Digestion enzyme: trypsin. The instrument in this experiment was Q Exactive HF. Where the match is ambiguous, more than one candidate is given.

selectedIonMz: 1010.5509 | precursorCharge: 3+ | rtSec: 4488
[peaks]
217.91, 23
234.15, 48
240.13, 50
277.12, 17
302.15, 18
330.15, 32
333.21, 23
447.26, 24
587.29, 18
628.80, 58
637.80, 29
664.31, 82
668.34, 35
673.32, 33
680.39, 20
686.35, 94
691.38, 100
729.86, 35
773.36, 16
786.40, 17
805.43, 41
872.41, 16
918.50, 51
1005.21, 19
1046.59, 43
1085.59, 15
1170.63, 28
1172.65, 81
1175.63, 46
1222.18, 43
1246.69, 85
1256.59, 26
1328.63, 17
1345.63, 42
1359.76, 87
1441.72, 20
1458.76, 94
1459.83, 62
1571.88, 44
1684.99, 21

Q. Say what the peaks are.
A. y2+ (234.15), int FE (277.12), a3+ (302.15), b3+ (330.15), y3+ (333.21), y4+ (447.26), b5+ (587.29), b12-H2O++ (628.80), b12++ (637.80), b13-H2O++ (664.31), b6-H2O+ (668.34), b13++ (673.32), y12++ (680.39), b6+ (686.35), y6+ (691.38), b14++ (729.86), b15++ (786.40), y7+ (805.43), b8+ (872.41), y8+ (918.50), y9+ (1046.59), y22++ (1172.65), y10+ (1175.63), y23++ (1222.18), y11+ (1246.69), b12-H2O+ (1256.59), b13+ (1345.63), y12+ (1359.76), y15+ (1684.99)

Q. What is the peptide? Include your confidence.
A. [Gln->pyro-Glu]-QAFEKVGEATETALIVLAEKLNPFNVSK
ID confidence: 0.99